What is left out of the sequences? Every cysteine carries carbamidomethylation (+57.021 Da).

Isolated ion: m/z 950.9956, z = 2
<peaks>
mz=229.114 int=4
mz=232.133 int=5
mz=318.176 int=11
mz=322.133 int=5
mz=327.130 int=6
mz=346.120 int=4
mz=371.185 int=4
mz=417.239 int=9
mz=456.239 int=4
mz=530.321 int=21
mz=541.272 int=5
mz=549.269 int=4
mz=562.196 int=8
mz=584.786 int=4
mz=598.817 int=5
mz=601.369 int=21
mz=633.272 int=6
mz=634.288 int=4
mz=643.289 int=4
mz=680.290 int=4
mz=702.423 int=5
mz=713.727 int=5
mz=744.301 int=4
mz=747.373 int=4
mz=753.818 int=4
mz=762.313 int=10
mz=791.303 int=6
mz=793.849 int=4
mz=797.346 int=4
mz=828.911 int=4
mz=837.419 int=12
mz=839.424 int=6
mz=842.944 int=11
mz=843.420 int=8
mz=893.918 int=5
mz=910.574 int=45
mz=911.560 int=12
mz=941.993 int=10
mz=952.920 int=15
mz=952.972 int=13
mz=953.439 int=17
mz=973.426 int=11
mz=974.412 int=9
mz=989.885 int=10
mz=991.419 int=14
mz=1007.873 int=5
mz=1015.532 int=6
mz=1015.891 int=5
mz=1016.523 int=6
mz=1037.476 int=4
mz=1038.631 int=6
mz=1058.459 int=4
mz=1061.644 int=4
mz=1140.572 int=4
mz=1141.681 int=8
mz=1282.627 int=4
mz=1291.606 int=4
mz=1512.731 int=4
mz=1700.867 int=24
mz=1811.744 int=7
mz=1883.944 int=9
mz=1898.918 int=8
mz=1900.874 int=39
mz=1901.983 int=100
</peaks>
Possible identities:
- TVSEESETQPLVALVGNK, probability 99%
Molecular formula: C81H137N21O31; Calculated mass: 1899.9789 Da; Share of listed intensity explained: 29%; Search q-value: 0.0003; Protein: Ras-related protein Rab-28 (Rab28, Q99KL7); Position in protein: 113-130; Order not fixed by the main ion series: T1-V2, S3-S6, P10-V12, G16-K18
Ion assignments: {"y(3)": 318.176, "y(4)": 417.239, "y(5)": 530.321, "y(6)": 601.369, "y(9)": 910.574, "y(10)": 1038.631, "y(16)": 1700.867, "b(6)": 633.272, "b(7)": 762.313, "b(9)": 991.419, "b(7)-18": 744.301, "b(12)-18": 1282.627, "precursor-18(2+)": 941.993}

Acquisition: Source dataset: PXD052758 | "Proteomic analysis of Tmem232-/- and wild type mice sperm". Material from Mus musculus was analysed. Conditions of this sample: material: sperm from caudal epididymis; time: 8 weeks old; multiplexed genotypes: Tmem232 knockout and wild type. The digestion used trypsin. The data come from timsTOF Pro. The software merged each recognised isotope cluster into one peak at charge 1.